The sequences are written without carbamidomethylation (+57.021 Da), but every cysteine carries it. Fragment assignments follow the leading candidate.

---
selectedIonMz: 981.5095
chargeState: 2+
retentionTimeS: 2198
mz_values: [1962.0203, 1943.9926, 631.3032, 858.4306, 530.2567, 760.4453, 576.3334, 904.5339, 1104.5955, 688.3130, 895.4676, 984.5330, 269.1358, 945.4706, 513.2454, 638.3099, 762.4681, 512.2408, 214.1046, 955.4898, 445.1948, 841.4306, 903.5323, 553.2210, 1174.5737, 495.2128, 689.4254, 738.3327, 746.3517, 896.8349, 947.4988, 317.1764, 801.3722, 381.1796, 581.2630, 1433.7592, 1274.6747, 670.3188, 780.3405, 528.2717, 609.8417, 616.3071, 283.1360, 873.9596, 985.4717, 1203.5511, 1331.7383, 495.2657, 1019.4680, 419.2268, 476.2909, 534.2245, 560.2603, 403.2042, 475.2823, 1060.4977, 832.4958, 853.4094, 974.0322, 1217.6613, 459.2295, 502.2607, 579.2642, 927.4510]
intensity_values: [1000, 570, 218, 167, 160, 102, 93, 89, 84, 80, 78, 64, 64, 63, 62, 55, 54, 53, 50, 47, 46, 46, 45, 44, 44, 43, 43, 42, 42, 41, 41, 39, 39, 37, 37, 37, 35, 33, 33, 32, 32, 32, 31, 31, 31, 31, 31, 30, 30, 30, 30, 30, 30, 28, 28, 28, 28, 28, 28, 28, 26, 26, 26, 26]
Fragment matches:
  1962.0203 precursor
  631.3032 b6
  858.4306 b9
  530.2567 b5
  760.4453 y7
  576.3334 y5
  1104.5955 y11
  688.3130 b7
  895.4676 y18++
  945.4706 b10
  512.2408 b5-H2O
  689.4254 y6
  1274.6747 y13
  670.3188 b7-H2O
  283.1360 b3-H2O
  1331.7383 y14
  475.2823 y4
  1060.4977 b11
  1217.6613 y12
  502.2607 a5
  927.4510 b10-H2O
Shortlist:
- ATQTQTGGLSDAAALTNTLK | 99%
Modified residues: none; Calculated monoisotopic mass: 1961.0065 Da; Error: -1.1 ppm; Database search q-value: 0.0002; Source protein: S-layer protein (rsaA, P35828); Protein positions: 33-52; Specificity: one end was not made by the enzyme; Residues the ladder does not order: A1-T2, Q3-Q5, N17-K20

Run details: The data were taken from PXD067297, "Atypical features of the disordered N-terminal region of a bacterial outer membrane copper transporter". Sampled organism(s): Caulobacter vibrioides NA1000. Experimental condition: strain: NA1000; medium: PYE. Digest: trypsin. Instrument used: timsTOF Pro.